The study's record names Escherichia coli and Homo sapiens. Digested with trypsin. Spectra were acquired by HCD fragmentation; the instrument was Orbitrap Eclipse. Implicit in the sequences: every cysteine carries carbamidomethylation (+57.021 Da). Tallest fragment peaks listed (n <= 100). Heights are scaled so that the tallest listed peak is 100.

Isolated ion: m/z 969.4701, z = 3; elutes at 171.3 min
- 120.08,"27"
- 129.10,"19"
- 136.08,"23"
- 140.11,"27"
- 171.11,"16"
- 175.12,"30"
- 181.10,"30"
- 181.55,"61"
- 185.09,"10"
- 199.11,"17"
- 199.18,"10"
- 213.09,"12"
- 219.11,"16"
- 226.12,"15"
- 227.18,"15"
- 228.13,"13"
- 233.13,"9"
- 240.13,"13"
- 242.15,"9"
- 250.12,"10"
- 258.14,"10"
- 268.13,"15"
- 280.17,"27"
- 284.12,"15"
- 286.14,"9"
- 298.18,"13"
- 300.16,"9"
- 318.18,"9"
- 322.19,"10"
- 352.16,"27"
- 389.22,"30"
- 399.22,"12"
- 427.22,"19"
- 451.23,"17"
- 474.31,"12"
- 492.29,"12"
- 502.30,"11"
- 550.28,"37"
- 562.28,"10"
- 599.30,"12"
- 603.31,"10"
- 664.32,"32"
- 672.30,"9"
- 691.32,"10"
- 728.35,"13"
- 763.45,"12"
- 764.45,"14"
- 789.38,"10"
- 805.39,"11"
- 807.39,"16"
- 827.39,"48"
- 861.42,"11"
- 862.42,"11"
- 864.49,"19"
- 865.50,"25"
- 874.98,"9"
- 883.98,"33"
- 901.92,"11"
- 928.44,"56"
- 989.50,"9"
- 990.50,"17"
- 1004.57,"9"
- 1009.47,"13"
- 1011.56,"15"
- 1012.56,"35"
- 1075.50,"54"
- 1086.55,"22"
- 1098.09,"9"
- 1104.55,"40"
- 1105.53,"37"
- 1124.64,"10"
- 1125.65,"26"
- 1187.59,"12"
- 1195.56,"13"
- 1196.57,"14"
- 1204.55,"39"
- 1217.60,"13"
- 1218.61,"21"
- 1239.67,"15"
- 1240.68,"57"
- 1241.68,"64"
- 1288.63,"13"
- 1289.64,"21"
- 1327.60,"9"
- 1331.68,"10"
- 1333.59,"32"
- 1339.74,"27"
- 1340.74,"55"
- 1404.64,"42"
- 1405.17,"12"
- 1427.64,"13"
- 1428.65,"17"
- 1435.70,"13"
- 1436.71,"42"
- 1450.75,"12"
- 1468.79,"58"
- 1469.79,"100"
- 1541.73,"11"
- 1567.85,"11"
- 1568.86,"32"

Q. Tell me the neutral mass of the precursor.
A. 2905.388 Da, which is the difference m/z − 1.00728 multiplied by 3.

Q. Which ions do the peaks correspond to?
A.
y(1) 175.12
y(4) 550.28
y(5) 664.32
y(6) 827.39
y(7) 928.44
y(8) 1075.50
y(9) 1204.55
y(10) 1333.59
y(11) 1404.64
y(15)^2 901.92
b(2) 258.14
b(7) 807.39
b(10) 1104.55
b(12) 1288.63
b(2)-18 240.13
b(5)-18 603.31
b(7)-18 789.38
b(10)-18 1086.55
internal PST-18 268.13
internal PTV-18 280.17
internal GEP 284.12
internal PST 286.14
internal PTV 298.18
internal IGE 300.16
internal PSTL 399.22
internal EPTV 427.22
internal PSTLAE 599.30
Imm-F 120.08
Imm-Y 136.08

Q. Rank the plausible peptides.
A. EKYSIGEPTVPSTLAEEFTYNPFMR [99%]

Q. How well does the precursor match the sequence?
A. The theoretical value, m/z 969.4687, yields a relative error of +1.4 ppm.

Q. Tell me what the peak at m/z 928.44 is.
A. m/z 928.44 is due to y(7), that is, the last 7 residues (TYNPFMR), charge 1+.

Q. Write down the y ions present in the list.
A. y1, y4, y5, y6, y7, y8, y9, y10, y11 and y15.

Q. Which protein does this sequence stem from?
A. Hydroxyacylglutathione hydrolase, mitochondrial (HAGH, Q16775, Homo sapiens), residues 250 to 274.